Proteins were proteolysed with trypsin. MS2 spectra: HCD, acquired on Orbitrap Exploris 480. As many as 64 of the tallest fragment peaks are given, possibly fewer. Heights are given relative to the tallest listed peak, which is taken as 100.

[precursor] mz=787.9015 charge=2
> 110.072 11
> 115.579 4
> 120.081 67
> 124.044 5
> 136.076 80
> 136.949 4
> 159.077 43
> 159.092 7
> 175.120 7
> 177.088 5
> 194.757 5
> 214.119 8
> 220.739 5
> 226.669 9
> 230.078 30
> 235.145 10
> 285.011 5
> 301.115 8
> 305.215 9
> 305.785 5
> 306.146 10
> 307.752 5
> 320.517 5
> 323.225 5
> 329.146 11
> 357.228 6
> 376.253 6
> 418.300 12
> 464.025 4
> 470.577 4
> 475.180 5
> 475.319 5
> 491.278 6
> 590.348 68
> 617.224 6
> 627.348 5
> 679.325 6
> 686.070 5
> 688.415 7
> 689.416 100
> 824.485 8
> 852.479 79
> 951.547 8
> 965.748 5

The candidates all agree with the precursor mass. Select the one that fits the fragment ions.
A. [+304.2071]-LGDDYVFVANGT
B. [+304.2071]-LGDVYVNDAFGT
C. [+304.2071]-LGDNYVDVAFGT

Answer: B

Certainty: confident
What each peak is: 120.081 immonium F, 136.076 immonium Y, 159.077 y2-H2O, 177.088 y2, 214.119 int. VN, 230.078 int. ND, 301.115 int. NDA, 305.215 whole tag, 306.146 y3-H2O, 329.146 int. VND, 418.300 b1, 475.319 b2, 590.348 b3, 689.416 b4, 824.485 a5, 852.479 b5, 951.547 b6